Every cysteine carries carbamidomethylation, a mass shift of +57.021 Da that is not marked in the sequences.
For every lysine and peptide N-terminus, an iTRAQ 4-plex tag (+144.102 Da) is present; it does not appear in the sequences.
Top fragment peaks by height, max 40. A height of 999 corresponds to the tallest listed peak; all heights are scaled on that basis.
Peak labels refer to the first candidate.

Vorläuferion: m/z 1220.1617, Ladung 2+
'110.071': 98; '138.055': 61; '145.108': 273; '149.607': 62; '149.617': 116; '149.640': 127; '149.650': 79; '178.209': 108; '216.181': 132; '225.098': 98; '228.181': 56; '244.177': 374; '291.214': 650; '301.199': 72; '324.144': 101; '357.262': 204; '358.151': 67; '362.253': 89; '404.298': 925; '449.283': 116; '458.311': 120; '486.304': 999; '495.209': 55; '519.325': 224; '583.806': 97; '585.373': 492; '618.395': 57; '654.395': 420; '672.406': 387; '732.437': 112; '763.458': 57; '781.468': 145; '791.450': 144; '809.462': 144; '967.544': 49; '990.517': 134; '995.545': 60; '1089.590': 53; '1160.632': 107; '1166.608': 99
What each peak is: y1 +K 291.214, y2 +L 404.298, y3 +D 519.325, y4 +V 618.395, y5 +N 732.437, y7 +EE 990.517, y8 +V 1089.590, y9 +A 1160.632, b1 +V 244.177, b2 +I 357.262, b3 +E 486.304, b4 +V 585.373, b5 +S 672.406, b6 +H 809.462, b7 +W 995.545, b9 +GN 1166.608, b9^2+ 583.806, b5-H2O 654.395, b6-H2O 791.450, a1 216.181, a3 458.311, a6 781.468, a7 967.544, int SH 225.098, int HW 324.144, int WGN 358.151, int HWGN 495.209, H immonium 110.071, cleaved tag 145.108
Proposed sequence: VIEVSHWGNIAVEENVDLK
Assignment confidence: 99%
Not ruled out: none found
Mods: only the fixed ones | Molecular formula: C104[13C]6H175N27[15N]2O33 | Monoisotopic mass: 2438.3049 Da | Mass error: +1.6 ppm | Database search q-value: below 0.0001 | From protein: Dolichyl-diphosphooligosaccharide--protein glycosyltransferase subunit 1 (Rpn1, Q91YQ5) | Residues: 234-252 | Protein's organism: Mus musculus | Residues whose order the peaks leave open: G8-N9

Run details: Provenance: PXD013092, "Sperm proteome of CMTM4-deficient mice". This sample is of Mus musculus origin. Sample details: material: sperm; itraq mix: Cmtm4 knockout and wild type. The peptides come from proteins digested with trypsin. Acquisition was done on Q Exactive.